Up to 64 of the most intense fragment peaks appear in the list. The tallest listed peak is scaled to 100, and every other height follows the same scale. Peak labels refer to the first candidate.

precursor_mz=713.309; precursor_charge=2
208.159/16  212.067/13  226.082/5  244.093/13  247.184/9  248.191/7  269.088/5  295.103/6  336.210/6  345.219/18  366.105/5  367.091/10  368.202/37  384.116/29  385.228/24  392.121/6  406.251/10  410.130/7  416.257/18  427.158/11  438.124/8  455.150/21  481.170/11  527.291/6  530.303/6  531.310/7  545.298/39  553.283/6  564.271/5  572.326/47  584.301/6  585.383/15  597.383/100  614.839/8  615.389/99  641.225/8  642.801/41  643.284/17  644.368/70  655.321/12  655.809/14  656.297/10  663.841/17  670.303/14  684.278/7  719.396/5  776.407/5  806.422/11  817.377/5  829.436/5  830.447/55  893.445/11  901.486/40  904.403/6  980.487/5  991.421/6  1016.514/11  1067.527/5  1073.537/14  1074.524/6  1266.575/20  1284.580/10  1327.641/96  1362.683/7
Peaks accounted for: y2 +GK[+4.0251] at 208.159; y3 +H at 345.219; y4 +A at 416.257; y5 +E at 545.298; y6 +V at 644.368; y7 +W at 830.447; y8 +A at 901.486; y9 +D at 1016.514; y10 +G at 1073.537; y5-H2O at 527.291; b5-H3PO4 at 427.158; b7-H3PO4 at 684.278; internal GDA at 244.093; y10+i at 1074.524
Best match: AS[+79.9663]NGDAWVEAHGK[+4.0251], 0.99
Modified residues: phosphorylation on S2 and a SILAC label on K13 | Elemental formula: C57H81[2H]4N18O23P | Theoretical neutral mass: 1424.6024 Da | Intensity explained: 28% | Bond coverage: 9 of 12 | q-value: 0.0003 | From protein: Stress-70 protein, mitochondrial (HSPA9, P38646) | Position in protein: 147-159 | Species: Homo sapiens | Observed mass: 1424.603 Da | Order not fixed by the main ion series: A1-N3, G12-K13

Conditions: Derived from Homo sapiens. Protein digestion was performed with trypsin. The mass spectrometer was Q Exactive HF-X. Fragment peaks have been charge-reduced to 1+ wherever their charge could be determined.